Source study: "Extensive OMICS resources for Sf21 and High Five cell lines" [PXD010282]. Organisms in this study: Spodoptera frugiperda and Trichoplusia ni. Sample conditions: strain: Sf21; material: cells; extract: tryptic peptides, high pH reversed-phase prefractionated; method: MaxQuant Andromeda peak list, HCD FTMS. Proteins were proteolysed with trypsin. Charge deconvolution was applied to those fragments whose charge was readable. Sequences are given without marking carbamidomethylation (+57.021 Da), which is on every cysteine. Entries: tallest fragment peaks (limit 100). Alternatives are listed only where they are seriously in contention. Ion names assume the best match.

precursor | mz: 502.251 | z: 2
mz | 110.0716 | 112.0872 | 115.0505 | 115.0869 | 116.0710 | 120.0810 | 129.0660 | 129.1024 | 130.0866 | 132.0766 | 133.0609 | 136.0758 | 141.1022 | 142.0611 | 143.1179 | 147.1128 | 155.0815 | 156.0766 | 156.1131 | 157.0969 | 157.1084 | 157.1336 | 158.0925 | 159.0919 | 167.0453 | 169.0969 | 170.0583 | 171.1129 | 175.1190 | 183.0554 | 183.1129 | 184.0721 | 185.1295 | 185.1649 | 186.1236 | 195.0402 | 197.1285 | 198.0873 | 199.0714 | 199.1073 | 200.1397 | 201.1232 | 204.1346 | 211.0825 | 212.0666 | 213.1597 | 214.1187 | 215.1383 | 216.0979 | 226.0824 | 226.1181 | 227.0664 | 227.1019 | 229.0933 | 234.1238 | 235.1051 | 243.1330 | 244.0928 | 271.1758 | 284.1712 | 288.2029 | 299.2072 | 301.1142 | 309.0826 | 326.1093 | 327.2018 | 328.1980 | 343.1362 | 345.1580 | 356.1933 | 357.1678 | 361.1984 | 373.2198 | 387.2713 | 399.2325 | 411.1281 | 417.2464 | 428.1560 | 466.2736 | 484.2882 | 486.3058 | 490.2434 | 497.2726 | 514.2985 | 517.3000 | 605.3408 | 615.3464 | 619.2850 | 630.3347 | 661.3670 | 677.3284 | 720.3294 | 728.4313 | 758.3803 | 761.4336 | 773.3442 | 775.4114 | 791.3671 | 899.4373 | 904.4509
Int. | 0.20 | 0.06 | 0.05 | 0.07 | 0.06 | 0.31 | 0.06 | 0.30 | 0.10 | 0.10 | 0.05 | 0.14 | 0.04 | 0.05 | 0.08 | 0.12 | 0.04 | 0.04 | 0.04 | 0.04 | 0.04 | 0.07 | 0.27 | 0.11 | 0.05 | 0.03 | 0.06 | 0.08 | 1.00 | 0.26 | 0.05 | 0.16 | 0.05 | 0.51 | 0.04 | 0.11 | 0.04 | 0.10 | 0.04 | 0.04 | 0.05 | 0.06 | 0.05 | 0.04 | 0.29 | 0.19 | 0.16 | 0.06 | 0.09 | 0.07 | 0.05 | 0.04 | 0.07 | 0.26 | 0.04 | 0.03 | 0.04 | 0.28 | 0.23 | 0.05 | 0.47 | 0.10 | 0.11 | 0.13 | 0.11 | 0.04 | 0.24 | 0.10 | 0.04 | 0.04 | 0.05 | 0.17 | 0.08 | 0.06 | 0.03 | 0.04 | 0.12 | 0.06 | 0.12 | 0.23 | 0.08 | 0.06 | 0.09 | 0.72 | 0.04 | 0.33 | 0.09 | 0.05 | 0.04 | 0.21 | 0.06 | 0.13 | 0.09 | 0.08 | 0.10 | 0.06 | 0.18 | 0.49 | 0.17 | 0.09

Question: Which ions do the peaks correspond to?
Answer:
- 175.1190: y(1)
- 288.2029: y(2)
- 417.2464: y(3)
- 514.2985: y(4)
- 661.3670: y(5)
- 775.4114: y(6)
- 229.0933: b(2)
- 343.1362: b(3)
- 157.1084: y(1)-H2O
- 158.0925: y(1)-NH3
- 271.1758: y(2)-NH3
- 399.2325: y(3)-H2O
- 497.2726: y(4)-NH3
- 758.3803: y(6)-NH3
- 211.0825: b(2)-H2O
- 212.0666: b(2)-NH3
- 326.1093: b(3)-NH3
- 112.0872: imm. R-NH3
- 120.0810: imm. F

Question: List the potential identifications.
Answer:
1) NNNFPELR: 99%